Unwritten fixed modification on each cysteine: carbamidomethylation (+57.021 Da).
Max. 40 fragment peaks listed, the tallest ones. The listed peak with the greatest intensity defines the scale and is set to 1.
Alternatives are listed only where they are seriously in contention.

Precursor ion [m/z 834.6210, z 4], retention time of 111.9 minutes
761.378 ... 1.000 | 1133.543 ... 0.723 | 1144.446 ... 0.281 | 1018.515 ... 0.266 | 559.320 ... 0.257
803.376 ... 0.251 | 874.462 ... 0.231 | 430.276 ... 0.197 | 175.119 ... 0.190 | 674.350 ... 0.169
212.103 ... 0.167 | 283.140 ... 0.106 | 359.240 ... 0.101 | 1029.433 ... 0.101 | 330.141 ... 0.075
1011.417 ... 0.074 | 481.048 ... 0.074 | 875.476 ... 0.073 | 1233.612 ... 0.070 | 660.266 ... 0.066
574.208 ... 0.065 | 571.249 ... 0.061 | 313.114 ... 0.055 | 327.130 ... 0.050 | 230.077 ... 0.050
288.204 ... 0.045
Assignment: GGDASGEGANGGVDPNAGYGANSGAVDGSLSDEAALR [good, 90%]
Modified residues: none
Formula: C133H207N43O58
Calculated mass: 3334.4570 Da
Precursor mass error: -0.6 ppm
Explained intensity: 84%
Cleavages seen: 13 of 36
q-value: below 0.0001
Protein: Peptidoglycan-associated lipoprotein (pal, Q9I4Z4)
Location: 26-62
Order not fixed by the main ion series: G1-D3, A4-E7, G8-D14, P15-V26, G28-S29
Fragment annotation: y1 = 175.119; y2 = 288.204; y3 = 359.240; y4 = 430.276; y5 = 559.320; y6 = 674.350; y7 = 761.378; y8 = 874.462; y10 = 1018.515; y11 = 1133.543; b3 = 230.077; b7 = 574.208; b14 = 1144.446; b13-H2O = 1011.417; internal PN = 212.103; internal PNA = 283.140; internal DPN = 327.130; internal GANS = 330.141

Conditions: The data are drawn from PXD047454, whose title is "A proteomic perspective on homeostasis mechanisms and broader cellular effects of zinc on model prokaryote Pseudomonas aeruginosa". Taxonomy: Pseudomonas aeruginosa PAO1. The sample: material: cells; medium: M9 minimal medium; time: 16 h (mid-log phase). Enzymatic digestion was performed using trypsin. The instrument was Q Exactive.